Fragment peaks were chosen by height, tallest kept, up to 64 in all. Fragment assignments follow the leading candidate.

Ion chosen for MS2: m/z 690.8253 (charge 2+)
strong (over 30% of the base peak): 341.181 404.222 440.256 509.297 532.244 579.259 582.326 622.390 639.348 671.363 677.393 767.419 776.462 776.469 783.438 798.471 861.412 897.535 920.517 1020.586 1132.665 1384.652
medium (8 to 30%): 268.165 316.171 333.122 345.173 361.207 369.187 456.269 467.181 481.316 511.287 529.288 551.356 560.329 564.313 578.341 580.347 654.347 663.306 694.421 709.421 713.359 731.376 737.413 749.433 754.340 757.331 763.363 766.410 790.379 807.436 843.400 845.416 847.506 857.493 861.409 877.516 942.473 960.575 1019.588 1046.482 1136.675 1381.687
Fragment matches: 333.12: b3, 763.36: y8, 790.38: b8, 843.40: b9-18, 861.41: b9, 1046.48: b11-17
Rank 1: SMNLATTAAMALGE 75%

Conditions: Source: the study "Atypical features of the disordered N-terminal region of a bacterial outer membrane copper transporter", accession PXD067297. organism=Caulobacter vibrioides NA1000. The protein sample was treated with trypsin for digestion. The data come from timsTOF Pro.